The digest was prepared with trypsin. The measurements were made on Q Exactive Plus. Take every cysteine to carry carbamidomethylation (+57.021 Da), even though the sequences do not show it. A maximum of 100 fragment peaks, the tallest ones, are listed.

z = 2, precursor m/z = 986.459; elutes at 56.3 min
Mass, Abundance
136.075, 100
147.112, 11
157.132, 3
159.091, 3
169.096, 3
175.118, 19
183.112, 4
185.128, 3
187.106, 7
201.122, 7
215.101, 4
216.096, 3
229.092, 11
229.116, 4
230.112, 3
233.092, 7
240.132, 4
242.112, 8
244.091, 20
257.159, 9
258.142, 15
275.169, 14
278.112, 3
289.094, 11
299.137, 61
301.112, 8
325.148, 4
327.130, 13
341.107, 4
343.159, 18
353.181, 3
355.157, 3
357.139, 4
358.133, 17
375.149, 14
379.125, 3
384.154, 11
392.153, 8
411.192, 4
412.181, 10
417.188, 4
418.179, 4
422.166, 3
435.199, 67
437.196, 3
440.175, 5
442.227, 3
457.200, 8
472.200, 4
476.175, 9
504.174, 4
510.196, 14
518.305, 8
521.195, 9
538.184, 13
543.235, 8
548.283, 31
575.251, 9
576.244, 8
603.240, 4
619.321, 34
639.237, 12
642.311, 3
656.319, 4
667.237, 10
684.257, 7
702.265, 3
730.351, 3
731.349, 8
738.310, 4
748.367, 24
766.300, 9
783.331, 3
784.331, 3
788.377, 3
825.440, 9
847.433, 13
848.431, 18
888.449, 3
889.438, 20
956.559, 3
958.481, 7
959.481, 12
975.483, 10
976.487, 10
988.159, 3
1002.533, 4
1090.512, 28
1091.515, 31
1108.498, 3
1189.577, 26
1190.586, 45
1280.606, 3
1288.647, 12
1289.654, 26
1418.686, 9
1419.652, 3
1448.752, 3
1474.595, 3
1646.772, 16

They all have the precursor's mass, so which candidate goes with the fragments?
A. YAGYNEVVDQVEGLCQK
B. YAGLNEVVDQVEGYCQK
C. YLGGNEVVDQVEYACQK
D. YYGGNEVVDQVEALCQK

It is D, YYGGNEVVDQVEALCQK. Totals of matched b and y ions: 4 for A, 4 for B, 3 for C and 15 for D.

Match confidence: confident
Ions assigned:
  147.112 y1
  275.169 y2
  435.199 y3
  548.283 y4
  619.321 y5
  748.367 y6
  847.433 y7
  975.483 y8
  1090.512 y9
  1189.577 y10
  1288.647 y11
  327.130 b2
  384.154 b3
  684.257 b6
  783.331 b7
  257.159 y2-18
  258.142 y2-17
  417.188 y3-18
  418.179 y3-17
  730.351 y6-18
  538.184 b5-17
  667.237 b6-17
  766.300 b7-17
  299.137 a2
  157.132 AL-28 internal
  185.128 AL internal
  187.106 VD-28 internal
  201.122 EV-28 internal
  215.101 VD internal
  216.096 NE-28 internal
  229.092 GGN internal
  229.116 EV internal
  244.091 NE internal
  278.112 YGG internal
  289.094 CQ internal
  301.112 GNE internal
  325.148 NEV-18 internal
  343.159 NEV internal
  358.133 GGNE internal
  392.153 YGGN internal
  442.227 NEVV internal
  472.200 DQVE internal
  136.075 imm(Y)
  976.487 y8 M+1
  1091.515 y9 M+1